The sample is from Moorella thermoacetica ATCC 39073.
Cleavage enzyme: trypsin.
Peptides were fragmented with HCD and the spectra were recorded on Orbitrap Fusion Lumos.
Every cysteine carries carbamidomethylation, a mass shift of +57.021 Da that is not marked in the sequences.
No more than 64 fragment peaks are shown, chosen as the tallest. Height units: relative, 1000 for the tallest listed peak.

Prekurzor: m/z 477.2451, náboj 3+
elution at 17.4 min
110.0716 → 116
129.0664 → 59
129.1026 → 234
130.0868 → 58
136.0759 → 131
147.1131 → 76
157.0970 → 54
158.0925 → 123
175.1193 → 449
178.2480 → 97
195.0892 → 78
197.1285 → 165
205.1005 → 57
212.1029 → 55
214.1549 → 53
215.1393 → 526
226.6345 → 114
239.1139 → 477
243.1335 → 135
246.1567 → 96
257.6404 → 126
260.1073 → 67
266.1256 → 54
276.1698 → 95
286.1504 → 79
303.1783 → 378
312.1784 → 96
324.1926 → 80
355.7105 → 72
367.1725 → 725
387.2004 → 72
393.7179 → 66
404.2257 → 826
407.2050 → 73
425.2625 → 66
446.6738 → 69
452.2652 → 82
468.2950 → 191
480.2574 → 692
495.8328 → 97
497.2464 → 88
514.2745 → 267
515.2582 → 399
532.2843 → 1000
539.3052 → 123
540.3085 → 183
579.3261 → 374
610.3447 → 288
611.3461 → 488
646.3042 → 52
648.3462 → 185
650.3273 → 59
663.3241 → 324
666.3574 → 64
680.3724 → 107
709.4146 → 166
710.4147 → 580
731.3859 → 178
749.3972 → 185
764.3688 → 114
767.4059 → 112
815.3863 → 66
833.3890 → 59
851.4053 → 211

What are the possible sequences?
THQIVSTMQTGAR
Confidence in the match: 99%

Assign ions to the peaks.
imm H: 110.0716
GA internal: 129.0664
y1-17: 158.0925
y1: 175.1193
b2: 239.1139
y2: 246.1567
y5-18^2: 257.6404
MQ internal: 260.1073
HQ internal: 266.1256
y3-17: 286.1504
y3: 303.1783
b3: 367.1725
y4-17: 387.2004
y4: 404.2257
a4: 452.2652
b4: 480.2574
y5-18: 514.2745
y5-17: 515.2582
y5: 532.2843
b5: 579.3261
y6-17: 646.3042
b6-18: 648.3462
y6: 663.3241
b6: 666.3574
b7-18: 749.3972
y7: 764.3688
b7: 767.4059
y8-18: 833.3890
y8: 851.4053
Probably mixed in: EIVANIHR, 2+, precursor 476.27. Ions: b2 243.1335, y2 312.1784, y3 425.2625, y4 539.3052, y5 610.3447, y6 709.4146